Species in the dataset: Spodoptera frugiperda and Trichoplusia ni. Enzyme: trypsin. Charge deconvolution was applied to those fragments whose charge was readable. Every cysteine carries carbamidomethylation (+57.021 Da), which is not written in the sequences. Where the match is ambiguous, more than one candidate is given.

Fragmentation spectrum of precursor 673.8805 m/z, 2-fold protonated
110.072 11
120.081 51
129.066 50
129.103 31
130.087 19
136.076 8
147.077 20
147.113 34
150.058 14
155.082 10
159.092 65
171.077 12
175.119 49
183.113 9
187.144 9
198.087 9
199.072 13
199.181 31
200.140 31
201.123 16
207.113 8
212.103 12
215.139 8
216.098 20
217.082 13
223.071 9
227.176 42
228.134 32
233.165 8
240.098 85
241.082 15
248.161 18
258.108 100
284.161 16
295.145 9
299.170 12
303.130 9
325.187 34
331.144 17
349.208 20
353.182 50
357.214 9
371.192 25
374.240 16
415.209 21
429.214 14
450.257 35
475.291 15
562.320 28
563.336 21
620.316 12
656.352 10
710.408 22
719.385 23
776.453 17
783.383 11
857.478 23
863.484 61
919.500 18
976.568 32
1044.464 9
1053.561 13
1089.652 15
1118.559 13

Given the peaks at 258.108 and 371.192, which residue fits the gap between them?
Spacing 113.084 -> leucine or isoleucine (L/I), residue mass 113.084.

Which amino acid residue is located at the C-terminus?
Lysine (K).

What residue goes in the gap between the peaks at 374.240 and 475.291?
The two peaks differ by 101.051; this matches threonine (T), residue mass 101.048.

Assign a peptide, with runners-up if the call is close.
1. EQIISTISTNLK	99%

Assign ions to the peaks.
ion	m/z
y1-H2O	129.103
y1-NH3	130.087
y1	147.113
b2-H2O	240.098
b2-NH3	241.082
b2	258.108
int(STN)	303.130
b3-H2O	353.182
y3-NH3	357.214
b3	371.192
y3	374.240
y4	475.291
y5	562.320
y7	776.453
y8	863.484
y9	976.568
y10	1089.652